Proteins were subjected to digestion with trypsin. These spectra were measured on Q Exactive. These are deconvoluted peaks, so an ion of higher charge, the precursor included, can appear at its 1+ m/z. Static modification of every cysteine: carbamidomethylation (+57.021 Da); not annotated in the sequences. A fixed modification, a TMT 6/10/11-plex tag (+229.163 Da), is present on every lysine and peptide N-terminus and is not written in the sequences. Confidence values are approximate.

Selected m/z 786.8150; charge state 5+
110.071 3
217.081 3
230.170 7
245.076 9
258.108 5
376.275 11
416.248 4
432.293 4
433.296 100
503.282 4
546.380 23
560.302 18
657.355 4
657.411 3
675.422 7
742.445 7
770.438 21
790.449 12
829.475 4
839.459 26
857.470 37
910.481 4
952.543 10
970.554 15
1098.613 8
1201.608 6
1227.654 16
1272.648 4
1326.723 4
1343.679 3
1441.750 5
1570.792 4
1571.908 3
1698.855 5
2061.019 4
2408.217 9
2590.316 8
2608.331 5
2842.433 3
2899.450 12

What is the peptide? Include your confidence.
WSGPLSLQEVDEQPQHPLHVTYAGAAVDELGK [99%]

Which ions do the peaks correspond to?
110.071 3 immonium H
217.081 3 internal DE-CO
230.170 7 cleaved tag
245.076 9 internal DE
258.108 5 internal QE
376.275 11 y1
416.248 4 b1
432.293 4 ?
433.296 100 y2
503.282 4 b2
546.380 23 y3
560.302 18 b3
657.355 4 b4
657.411 3 y4-H2O
675.422 7 y4
742.445 7 a5
770.438 21 b5
790.449 12 y5
829.475 4 a6
839.459 26 b6-H2O
857.470 37 b6
910.481 4 ?
952.543 10 b7-H2O
970.554 15 b7
1098.613 8 b8
1201.608 6 ?
1227.654 16 b9
1272.648 4 ?
1326.723 4 b10
1343.679 3 y23-NH3^2+
1441.750 5 b11
1570.792 4 b12
1571.908 3 ?
1698.855 5 b13
2061.019 4 b16
2408.217 9 b19
2590.316 8 b21-H2O
2608.331 5 b21
2842.433 3 b23
2899.450 12 b24